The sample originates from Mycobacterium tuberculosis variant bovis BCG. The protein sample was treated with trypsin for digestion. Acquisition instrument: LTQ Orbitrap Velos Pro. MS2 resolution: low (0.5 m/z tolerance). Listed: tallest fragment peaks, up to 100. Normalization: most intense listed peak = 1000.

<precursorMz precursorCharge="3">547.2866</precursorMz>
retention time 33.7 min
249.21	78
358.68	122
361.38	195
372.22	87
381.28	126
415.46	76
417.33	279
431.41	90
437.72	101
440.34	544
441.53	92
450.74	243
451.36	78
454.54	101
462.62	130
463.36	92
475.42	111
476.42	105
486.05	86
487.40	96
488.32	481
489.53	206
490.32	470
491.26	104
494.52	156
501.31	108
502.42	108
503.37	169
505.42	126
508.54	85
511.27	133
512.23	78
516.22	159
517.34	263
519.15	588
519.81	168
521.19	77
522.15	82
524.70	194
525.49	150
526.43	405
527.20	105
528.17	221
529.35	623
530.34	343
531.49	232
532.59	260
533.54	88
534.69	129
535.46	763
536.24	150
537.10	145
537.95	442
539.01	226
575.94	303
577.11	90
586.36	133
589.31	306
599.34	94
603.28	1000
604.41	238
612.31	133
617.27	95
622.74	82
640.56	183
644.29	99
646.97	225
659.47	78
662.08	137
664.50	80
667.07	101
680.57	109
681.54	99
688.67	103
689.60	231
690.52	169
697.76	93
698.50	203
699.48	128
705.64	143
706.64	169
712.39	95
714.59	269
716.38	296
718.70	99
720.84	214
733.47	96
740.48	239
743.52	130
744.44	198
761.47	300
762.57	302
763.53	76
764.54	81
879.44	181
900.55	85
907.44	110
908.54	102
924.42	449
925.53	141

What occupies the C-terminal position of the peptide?
Arginine, written R.

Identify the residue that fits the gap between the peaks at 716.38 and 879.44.
With a residue mass of 163.06, tyrosine (Y) matches the gap of 163.06.

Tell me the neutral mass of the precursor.
1638.838 Da; that is (m/z − 1.00728) times 3.

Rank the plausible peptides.
LVNFSTVYLDANQR
Estimated confidence: almost certain

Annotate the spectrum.
381.28 (b7++), 417.33 (y3), 440.34 (y7++), 488.32 (y4), 519.15 (b9++), 603.28 (y5), 604.41 (y5 isotope), 612.31 (b11++), 714.59 (y12++), 716.38 (y6), 761.47 (b7), 879.44 (y7), 924.42 (b8), 925.53 (b8 isotope)

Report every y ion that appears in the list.
y3, y4, y5, y6, y7 and y12.

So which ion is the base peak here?
The signal at m/z 603.28 corresponds to y5, namely the last 5 residues (DANQR), charge 1+.

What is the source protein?
Glutamine-binding lipoprotein GlnH (glnH, A0A2I7W3G5), residues 172 to 185; the same sequence is also encoded elsewhere (other genes: 2).